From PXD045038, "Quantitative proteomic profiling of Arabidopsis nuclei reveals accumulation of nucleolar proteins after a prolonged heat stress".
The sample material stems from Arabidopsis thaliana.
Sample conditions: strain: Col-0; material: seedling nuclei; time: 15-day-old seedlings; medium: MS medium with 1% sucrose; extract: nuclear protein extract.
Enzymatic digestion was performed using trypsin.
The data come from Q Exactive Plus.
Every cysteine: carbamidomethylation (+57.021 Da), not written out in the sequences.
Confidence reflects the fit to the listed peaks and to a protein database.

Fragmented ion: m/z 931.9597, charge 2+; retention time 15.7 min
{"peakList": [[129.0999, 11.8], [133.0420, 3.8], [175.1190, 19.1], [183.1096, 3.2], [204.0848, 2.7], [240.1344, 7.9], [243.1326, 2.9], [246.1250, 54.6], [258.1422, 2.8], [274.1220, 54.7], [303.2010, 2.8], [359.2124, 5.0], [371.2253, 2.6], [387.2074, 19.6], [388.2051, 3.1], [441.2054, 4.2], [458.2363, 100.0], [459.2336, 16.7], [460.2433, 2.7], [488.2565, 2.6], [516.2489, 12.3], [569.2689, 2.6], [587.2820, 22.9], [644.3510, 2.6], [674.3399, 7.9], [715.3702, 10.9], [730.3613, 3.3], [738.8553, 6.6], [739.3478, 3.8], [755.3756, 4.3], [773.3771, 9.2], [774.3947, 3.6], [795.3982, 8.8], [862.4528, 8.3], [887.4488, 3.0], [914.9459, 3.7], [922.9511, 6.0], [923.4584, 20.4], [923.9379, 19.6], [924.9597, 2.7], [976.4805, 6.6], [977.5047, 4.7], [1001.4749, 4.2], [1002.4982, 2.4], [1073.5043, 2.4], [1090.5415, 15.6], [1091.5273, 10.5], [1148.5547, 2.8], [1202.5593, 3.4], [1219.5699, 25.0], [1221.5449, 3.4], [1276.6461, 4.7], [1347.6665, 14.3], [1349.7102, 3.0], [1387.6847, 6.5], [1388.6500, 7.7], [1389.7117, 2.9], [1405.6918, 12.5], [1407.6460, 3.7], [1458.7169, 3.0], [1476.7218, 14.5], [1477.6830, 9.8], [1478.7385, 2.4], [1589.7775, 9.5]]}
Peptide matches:
1) CIIEKENNFKEPGER | almost certain, 99%
Modified residues: only the fixed ones
Calculated monoisotopic mass: 1861.8992 Da
Mass error: +3.0 ppm
Backbone bonds with an ion: 11 of 14
Precursor neutral mass: 1861.905 Da
Order not shown by the fragments: C1-I2, P12-E14
Annotated peaks: 175.1190 [y1] | 458.2363 [y4] | 587.2820 [y5] | 715.3702 [y6] | 862.4528 [y7] | 976.4805 [y8] | 1090.5415 [y9] | 1219.5699 [y10] | 1347.6665 [y11] | 674.3399 [y11++] | 1476.7218 [y12] | 738.8553 [y12++] | 1589.7775 [y13] | 795.3982 [y13++] | 274.1220 [b2] | 387.2074 [b3] | 516.2489 [b4] | 644.3510 [b5] | 773.3771 [b6] | 1001.4749 [b8] | 1148.5547 [b9] | 1276.6461 [b10] | 1405.6918 [b11] | 441.2054 [y4-NH3] | 569.2689 [y5-H2O] | 1073.5043 [y9-NH3] | 1202.5593 [y10-NH3] | 1458.7169 [y12-H2O] | 755.3756 [b6-H2O] | 1387.6847 [b11-H2O] | 1388.6500 [b11-NH3] | 133.0420 [a1] | 246.1250 [a2] | 359.2124 [a3] | 488.2565 [a4] | 922.9511 [prec-H2O++] | 923.4584 [prec-NH3++] | 243.1326 [internal-IE]